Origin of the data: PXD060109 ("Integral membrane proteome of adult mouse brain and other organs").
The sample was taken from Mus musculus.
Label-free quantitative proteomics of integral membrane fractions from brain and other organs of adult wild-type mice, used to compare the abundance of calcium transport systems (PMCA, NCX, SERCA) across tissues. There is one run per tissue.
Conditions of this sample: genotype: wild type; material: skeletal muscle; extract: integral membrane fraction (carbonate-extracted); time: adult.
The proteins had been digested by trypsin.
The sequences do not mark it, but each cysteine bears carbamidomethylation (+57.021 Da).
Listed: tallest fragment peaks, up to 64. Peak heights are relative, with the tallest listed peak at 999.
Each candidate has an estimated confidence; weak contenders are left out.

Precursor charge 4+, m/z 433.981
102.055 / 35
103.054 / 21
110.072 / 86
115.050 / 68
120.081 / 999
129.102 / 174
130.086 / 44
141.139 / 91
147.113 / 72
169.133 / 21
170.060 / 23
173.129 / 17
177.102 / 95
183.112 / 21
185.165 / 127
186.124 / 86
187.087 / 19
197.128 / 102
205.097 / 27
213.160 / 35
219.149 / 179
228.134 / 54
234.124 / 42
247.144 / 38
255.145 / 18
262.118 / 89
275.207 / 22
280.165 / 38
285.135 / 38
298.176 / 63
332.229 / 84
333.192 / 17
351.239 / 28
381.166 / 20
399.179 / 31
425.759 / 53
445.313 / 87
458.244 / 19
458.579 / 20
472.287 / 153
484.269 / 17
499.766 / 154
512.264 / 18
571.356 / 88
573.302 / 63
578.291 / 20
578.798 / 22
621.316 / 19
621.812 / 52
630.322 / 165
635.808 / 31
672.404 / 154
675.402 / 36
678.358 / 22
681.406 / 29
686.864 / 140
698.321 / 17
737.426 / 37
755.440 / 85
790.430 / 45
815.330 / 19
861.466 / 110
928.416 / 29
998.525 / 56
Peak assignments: 147.113: y1 | 275.207: y2 | 332.229: y3 | 445.313: y4 | 675.402: y6 | 790.430: y7 | 861.466: y8 | 998.525: y9 | 499.766: y9++ | 573.302: y10++ | 630.322: y11++ | 686.864: y12++ | 458.244: y12+++ | 115.050: b2 | 262.118: b3 | 129.102: y1-H2O | 130.086: y1-NH3 | 621.316: y11-H2O++ | 621.812: y11-NH3++ | 234.124: a3 | 177.102: int(GF-CO) | 185.165: int(VL-CO) | 186.124: int(GK) | 205.097: int(GF) | 213.160: int(VL) | 219.149: int(FV-CO) | 228.134: int(LN) | 247.144: int(FV) | 285.135: int(FH) | 399.179: int(NFH) | 512.264: int(LNFH) | 102.055: imm E | 110.072: imm H | 120.081: imm F | 458.579: y12+++ iso1
Rank 1: GGFVLNFHADTELGKK
Probability: 99%
Lower-ranked matches: none close
PTMs: none; Formula: C79H121N21O23; Monoisotopic mass: 1731.8944 Da; Share of listed intensity explained: 73%; Backbone bonds with an ion: 13 of 15; Source protein: Junctophilin-1 (Jph1, Q9ET80); Protein's organism: Mus musculus; Residues the ladder does not order: T11-E12